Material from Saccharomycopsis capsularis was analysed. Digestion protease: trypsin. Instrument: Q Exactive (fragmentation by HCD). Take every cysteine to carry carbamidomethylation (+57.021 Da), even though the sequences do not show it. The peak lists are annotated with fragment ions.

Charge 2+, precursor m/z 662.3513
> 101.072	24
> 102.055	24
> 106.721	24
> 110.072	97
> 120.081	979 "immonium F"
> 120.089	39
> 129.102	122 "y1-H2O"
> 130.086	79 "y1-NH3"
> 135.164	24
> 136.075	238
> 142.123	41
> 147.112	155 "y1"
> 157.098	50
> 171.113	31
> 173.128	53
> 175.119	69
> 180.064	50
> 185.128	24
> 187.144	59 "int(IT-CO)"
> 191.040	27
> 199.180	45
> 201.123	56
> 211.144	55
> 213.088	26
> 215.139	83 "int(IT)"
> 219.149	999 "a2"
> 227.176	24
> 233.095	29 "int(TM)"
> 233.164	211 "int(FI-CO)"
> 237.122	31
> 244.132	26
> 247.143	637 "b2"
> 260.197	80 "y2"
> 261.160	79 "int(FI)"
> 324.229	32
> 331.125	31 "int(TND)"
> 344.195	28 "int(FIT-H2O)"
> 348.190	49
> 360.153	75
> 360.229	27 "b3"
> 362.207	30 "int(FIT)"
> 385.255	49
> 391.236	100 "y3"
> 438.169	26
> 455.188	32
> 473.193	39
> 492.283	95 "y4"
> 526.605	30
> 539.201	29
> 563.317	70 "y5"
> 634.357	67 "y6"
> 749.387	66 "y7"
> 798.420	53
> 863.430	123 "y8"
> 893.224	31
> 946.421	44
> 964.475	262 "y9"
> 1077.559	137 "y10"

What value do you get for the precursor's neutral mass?
1322.688 Da, where the mass equals 2 times (m/z − 1.00728).

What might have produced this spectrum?
VFITNDAATMLK - 0.99

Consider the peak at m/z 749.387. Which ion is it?
The annotation at m/z 749.387 is y7, which stands for the last 7 residues (DAATMLK), charge 1+.

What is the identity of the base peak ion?
The peak at m/z 219.149 is the ion a2, which here means the first 2 residues (VF), charge 1+, minus CO.